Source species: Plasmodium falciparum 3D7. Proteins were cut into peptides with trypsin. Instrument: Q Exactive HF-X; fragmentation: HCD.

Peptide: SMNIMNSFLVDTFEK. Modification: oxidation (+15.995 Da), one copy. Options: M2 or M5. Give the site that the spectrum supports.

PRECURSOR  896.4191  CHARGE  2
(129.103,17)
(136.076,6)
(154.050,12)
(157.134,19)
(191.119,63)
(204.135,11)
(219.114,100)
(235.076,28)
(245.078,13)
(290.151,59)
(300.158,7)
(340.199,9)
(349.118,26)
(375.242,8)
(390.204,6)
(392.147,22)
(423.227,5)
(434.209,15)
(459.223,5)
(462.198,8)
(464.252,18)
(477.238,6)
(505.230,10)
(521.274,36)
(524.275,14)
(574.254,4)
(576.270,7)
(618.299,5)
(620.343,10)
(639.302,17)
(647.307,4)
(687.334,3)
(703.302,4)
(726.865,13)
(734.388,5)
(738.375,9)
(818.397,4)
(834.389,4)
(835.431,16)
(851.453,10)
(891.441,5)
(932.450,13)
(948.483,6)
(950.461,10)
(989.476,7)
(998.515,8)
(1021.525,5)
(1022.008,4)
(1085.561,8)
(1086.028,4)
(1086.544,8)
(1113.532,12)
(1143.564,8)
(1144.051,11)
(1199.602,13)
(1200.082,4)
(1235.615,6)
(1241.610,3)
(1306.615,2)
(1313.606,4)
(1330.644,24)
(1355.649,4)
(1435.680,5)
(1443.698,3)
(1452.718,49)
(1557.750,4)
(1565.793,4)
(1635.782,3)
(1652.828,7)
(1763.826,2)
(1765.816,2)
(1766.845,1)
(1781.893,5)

What is seen for b2 at 235.076, b3 at 349.118 and y11 at 1330.644 fits M2 and does not fit M5. The peptide is SM[Oxidation]NIMNSFLVDTFEK; the site is M2.

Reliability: 0.99
Fragment assignments:
235.076 b2
349.118 b3
1330.644 y11
639.302 y5
129.103 y1-H2O
434.209 a4
524.275 y4
1199.602 y10
851.453 y7
738.375 y6
1085.561 y9
462.198 b4
998.515 y8
423.227 y3
1557.750 y13
1313.606 y11-NH3
1443.698 y12
Probably mixed in: FAAIDEFIESLPNKYDTNVGPYGK/3 at m/z 896.78, with y2 204.135, b2 219.114, b3 290.151, y4 464.252, y5 521.274, y6 620.343, b6 647.307, y7 734.388, y8 835.431, y9 950.461, y10 1113.532, y13 1452.718, y15 1652.828